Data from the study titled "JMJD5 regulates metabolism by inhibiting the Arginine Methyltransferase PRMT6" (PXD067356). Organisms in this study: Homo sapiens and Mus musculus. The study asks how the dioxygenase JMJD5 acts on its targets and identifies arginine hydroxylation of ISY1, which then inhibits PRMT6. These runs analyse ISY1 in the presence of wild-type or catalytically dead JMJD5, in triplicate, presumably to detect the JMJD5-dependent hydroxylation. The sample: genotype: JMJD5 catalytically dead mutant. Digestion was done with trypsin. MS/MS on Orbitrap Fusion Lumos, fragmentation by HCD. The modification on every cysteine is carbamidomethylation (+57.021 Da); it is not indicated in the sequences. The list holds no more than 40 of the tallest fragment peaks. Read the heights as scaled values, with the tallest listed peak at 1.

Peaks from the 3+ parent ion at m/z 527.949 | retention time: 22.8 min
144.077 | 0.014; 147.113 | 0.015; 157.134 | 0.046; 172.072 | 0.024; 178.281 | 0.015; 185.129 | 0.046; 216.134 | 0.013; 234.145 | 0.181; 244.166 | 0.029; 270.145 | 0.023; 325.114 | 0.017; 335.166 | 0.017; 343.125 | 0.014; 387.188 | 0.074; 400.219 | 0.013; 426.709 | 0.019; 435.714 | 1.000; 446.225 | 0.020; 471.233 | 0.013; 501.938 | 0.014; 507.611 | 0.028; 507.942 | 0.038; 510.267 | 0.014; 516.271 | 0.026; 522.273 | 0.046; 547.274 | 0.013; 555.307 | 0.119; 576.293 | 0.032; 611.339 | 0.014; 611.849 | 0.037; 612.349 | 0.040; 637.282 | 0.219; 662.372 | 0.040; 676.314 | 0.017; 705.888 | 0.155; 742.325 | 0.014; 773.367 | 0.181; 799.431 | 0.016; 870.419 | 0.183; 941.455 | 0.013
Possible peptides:
* (+43.01)-QSTLPRHSTLSSPK | 35%
Observed mass: 1580.825 Da
Ions assigned: [(144.077, "a1"), (147.113, "y1"), (172.072, "b1"), (244.166, "y2"), (343.125, "b3-NH3"), (400.219, "y4-H2O"), (522.273, "precursor-NH3(3+)"), (555.307, "y10(2+)"), (611.849, "y11(2+)"), (612.349, "y11(2+) iso1"), (662.372, "y12(2+)"), (705.888, "y13(2+)")]